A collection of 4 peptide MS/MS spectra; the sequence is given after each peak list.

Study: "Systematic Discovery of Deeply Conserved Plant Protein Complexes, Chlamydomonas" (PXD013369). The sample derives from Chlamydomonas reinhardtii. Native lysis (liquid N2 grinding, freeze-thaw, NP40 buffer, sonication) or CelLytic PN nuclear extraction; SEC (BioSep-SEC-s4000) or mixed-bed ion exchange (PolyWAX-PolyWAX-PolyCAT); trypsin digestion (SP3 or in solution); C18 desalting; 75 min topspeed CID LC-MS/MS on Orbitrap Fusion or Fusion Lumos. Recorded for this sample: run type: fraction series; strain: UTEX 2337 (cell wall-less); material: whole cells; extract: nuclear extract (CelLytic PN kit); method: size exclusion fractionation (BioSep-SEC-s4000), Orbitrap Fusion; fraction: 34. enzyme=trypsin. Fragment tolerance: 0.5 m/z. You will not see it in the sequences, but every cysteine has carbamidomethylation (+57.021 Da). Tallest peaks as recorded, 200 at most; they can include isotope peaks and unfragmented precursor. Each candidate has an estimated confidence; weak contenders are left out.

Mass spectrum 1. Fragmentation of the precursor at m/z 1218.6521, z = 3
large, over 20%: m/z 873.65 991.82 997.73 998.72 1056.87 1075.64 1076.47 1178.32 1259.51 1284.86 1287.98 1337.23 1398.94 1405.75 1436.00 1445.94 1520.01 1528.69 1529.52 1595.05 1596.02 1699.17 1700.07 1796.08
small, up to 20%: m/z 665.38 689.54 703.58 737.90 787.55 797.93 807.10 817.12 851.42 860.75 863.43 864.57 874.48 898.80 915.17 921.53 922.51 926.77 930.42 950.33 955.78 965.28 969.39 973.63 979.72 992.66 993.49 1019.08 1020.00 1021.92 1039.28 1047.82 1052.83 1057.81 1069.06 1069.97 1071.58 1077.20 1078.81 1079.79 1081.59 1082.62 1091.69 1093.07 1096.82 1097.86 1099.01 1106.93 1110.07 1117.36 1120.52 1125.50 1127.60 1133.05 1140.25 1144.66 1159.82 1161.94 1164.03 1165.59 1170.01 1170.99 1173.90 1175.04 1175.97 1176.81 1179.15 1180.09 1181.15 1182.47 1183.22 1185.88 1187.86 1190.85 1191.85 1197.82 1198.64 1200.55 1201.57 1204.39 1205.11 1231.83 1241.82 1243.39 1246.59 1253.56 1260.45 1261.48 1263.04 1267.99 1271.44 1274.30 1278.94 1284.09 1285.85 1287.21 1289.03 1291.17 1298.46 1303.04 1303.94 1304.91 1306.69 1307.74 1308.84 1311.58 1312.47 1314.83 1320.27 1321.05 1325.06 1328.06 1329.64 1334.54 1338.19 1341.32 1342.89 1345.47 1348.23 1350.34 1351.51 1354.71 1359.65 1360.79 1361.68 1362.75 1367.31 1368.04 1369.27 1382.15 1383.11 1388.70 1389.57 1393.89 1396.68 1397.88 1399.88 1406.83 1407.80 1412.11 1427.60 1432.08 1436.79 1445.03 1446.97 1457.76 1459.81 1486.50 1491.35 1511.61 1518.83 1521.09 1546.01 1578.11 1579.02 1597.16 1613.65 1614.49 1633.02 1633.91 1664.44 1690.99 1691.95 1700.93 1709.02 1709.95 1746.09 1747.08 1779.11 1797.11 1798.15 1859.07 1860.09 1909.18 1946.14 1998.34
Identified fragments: 787.55 [y(7)]; 997.73 [y(9) +PI]; 1096.82 [y(10) +V]; 1197.82 [y(11) +T]; 1284.86 [y(12) +S]; 1398.94 [y(13) +N]; 1595.05 [y(15) +PV]; 1709.02 [y(16) +N]; 1796.08 [y(17) +S]; 898.80 [y(17)^2]; 1909.18 [y(18) +I]; 1367.31 [y(26)^2]; 1436.00 [y(27)^2 +H]; 1528.69 [y(29)^2 +GQ]; 1578.11 [y(30)^2 +V]; 1613.65 [y(31)^2 +A]; 921.53 [b(9)]; 1081.59 [b(10) +C]; 1306.69 [b(13) +PGA]; 1405.75 [b(14) +V]; 703.58 [b(14)^2]; 1518.83 [b(15) +L]; 1633.02 [b(16) +N]; 817.12 [b(16)^2]; 873.65 [b(17)^2 +I]; 1859.07 [b(18) +I]; 1946.14 [b(19) +S]; 973.63 [b(19)^2]; 979.72 [y(9)-18]; 922.51 [b(9) M+1]; 998.72 [y(9) M+1]; 1082.62 [b(10) M+1]; 1097.86 [y(10) M+1]; 1198.64 [y(11) M+1]; 1285.85 [y(12) M+1]; 1307.74 [b(13) M+1]; 1399.88 [y(13) M+1]; 1406.83 [b(14) M+1]; 1596.02 [y(15) M+1]; 1709.95 [y(16) M+1]; 1797.11 [y(17) M+1]; 1860.09 [b(18) M+1]
Proposed peptides:
- DLVTAVGQHCPGAVLNIISNPVNSTVPIAAEQLKK, probability 99%

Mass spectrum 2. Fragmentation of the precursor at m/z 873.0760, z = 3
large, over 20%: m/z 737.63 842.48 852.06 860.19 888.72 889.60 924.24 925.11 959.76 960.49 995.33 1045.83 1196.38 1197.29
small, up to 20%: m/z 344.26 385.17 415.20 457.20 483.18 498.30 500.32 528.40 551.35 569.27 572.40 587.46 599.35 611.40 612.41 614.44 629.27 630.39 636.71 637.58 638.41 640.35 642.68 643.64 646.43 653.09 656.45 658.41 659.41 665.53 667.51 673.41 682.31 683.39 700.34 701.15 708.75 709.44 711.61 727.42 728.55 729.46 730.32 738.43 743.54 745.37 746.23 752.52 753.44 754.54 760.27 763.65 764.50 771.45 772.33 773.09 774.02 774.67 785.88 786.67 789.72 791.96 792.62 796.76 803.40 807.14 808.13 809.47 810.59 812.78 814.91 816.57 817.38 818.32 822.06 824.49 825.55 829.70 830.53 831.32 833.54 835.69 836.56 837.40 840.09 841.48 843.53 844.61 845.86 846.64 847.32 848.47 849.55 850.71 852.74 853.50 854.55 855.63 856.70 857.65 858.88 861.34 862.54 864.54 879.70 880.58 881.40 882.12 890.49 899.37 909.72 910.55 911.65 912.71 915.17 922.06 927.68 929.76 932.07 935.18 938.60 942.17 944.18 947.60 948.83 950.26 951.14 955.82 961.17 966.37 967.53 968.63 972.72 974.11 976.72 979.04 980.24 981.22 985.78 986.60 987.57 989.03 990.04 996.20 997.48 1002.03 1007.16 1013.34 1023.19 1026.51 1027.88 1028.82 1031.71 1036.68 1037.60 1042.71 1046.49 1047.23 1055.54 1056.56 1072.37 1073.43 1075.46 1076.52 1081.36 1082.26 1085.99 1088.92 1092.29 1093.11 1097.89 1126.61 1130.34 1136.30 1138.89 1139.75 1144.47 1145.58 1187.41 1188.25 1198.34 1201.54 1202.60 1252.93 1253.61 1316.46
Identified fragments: 745.37 [y(8)]; 737.63 [y(19)^2]; 773.09 [y(20)^2 +A]; 816.57 [y(21)^2 +S]; 860.19 [y(22)^2 +S]; 888.72 [y(23)^2 +G]; 924.24 [y(24)^2 +A]; 959.76 [y(25)^2 +A]; 995.33 [y(26)^2 +A]; 1045.83 [y(27)^2 +T]; 1081.36 [y(28)^2 +A]; 1138.89 [y(29)^2 +D]; 1196.38 [y(30)^2 +D]; 629.27 [b(6)]; 700.34 [b(7) +A]; 771.45 [b(8) +A]; 842.48 [b(9) +A]; 899.37 [b(10) +G]; 1073.43 [b(12) +SS]; 1144.47 [b(13) +A]; 824.49 [b(9)-18]; 701.15 [b(7) M+1]; 746.23 [y(8) M+1]; 772.33 [b(8) M+1]; 825.55 [b(9)-18 M+1]; 843.53 [b(9) M+1]; 1145.58 [b(13) M+1]
Proposed peptides:
- IIDDATAAAGSSAGSGGGGGGGGKGPGQAGMK, probability 99%

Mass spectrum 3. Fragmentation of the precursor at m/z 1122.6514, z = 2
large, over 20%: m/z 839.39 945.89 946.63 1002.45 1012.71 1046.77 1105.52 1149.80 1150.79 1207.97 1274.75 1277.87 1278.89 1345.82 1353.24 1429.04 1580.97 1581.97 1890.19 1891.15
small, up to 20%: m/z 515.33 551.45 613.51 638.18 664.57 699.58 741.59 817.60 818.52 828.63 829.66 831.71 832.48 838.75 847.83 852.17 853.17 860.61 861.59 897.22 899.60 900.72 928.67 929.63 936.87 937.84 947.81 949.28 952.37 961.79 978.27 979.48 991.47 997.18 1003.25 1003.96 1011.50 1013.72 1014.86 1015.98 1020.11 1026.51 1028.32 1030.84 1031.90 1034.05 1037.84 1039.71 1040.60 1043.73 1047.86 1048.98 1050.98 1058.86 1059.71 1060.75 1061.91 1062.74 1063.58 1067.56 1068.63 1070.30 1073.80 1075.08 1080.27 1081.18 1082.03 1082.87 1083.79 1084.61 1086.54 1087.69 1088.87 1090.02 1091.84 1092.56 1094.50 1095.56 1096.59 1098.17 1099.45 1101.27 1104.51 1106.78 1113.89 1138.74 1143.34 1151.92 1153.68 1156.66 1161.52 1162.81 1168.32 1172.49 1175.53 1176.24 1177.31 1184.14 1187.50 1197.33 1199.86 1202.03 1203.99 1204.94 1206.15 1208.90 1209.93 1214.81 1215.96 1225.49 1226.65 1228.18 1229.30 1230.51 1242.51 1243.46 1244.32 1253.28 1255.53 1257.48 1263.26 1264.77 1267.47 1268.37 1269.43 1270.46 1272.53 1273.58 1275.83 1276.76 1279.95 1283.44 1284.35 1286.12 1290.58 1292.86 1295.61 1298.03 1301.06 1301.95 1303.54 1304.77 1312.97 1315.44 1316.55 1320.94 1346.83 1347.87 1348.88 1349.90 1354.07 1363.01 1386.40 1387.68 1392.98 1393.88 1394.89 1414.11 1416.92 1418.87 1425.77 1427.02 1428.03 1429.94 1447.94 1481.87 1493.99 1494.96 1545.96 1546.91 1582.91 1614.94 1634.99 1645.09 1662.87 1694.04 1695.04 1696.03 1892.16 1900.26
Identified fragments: 515.33 [y(5)]; 699.58 [y(7) +AL]; 828.63 [y(8) +E]; 899.60 [y(9) +A]; 1012.71 [y(10) +L]; 1149.80 [y(11) +H]; 1277.87 [y(12) +K]; 1392.98 [y(13) +D]; 1493.99 [y(14) +T]; 1580.97 [y(15) +S]; 1694.04 [y(16) +L]; 1890.19 [y(18) +PV]; 945.89 [y(18)^2]; 551.45 [b(6)]; 664.57 [b(7) +L]; 1345.82 [b(13)]; 1416.92 [b(14) +A]; 1545.96 [b(15) +E]; 1900.26 [b(19)]; 1214.81 [b(12)-18]; 900.72 [y(9) M+1]; 1013.72 [y(10) M+1]; 1150.79 [y(11) M+1]; 1215.96 [b(12)-18 M+1]; 1278.89 [y(12) M+1]; 1346.83 [b(13) M+1]; 1494.96 [y(14) M+1]; 1546.91 [b(15) M+1]; 1581.97 [y(15) M+1]; 1695.04 [y(16) M+1]; 1891.15 [y(18) M+1]
Proposed peptides:
- GALLPVLSTDKHLAEALAVIGR, probability 99%

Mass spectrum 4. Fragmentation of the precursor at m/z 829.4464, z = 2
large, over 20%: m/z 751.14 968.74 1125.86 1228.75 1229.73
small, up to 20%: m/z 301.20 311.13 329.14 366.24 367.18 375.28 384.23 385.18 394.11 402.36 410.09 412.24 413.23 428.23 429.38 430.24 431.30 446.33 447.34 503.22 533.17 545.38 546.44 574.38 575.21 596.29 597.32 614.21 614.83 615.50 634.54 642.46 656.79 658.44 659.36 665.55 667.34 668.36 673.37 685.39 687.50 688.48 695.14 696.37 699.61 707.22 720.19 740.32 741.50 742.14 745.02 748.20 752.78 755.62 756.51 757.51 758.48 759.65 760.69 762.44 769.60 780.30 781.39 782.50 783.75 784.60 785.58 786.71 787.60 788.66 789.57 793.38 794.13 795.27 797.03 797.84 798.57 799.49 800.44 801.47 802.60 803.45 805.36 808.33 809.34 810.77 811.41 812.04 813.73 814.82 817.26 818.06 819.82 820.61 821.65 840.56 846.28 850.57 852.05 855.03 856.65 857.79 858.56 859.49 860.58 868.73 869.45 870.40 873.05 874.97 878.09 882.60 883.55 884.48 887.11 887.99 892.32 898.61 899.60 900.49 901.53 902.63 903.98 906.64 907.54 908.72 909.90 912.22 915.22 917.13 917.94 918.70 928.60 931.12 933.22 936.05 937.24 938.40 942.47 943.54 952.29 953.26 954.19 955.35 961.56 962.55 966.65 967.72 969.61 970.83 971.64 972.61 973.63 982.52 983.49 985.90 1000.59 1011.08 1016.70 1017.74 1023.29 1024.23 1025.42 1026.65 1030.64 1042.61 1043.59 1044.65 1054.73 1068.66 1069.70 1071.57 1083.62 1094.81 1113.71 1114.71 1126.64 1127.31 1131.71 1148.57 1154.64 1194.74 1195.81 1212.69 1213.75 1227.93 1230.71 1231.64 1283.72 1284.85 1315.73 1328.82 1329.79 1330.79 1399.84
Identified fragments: 375.28 [y(3) +TVR]; 446.33 [y(4) +A]; 545.38 [y(5) +V]; 658.44 [y(6) +L]; 757.51 [y(7) +V]; 856.65 [y(8) +V]; 1228.75 [y(11) +PDC]; 1329.79 [y(12) +T]; 665.55 [y(12)^2]; 794.13 [y(15)^2 +SGL]; 430.24 [b(5)]; 1000.59 [b(10)]; 1212.69 [b(12) +LV]; 412.24 [b(5)-18]; 1194.74 [b(12)-18]; 820.61 [p-18^2]; 413.23 [b(5)-18 M+1]; 431.30 [b(5) M+1]; 447.34 [y(4) M+1]; 546.44 [y(5) M+1]; 659.36 [y(6) M+1]; 758.48 [y(7) M+1]; 857.79 [y(8) M+1]; 1195.81 [b(12)-18 M+1]; 1213.75 [b(12) M+1]; 1229.73 [y(11) M+1]; 1330.79 [y(12) M+1]
Proposed peptides:
- ASGLTPDCVVLVATVR, probability 99%